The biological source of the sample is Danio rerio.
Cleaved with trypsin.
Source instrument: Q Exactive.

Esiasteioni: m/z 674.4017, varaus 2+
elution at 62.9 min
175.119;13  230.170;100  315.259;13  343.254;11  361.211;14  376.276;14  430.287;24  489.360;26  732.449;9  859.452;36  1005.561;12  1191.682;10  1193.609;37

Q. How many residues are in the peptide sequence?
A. Peptide length = 7 residues.

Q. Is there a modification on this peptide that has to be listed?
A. Yes, this peptide has a TMT 6/10/11-plex tag on the N-terminus and a TMT 6/10/11-plex tag on K7.

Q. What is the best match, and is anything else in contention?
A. [+229.1629]-ISWQDLK[+229.1629]
Certainty: 0.99

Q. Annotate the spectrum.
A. 376.276 is y1; 489.360 is y2; 732.449 is y4; 1005.561 is y6; 343.254 is b1; 430.287 is b2; 859.452 is b5; 315.259 is a1; 230.170 is whole tag

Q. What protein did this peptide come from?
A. Serine/arginine-rich splicing factor 5 (srsf5a, Q6TGT9), residues 124 to 130.

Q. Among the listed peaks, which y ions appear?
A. y1, y2, y4 and y6.

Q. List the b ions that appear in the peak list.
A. b1, b2 and b5.

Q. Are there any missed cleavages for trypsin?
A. None.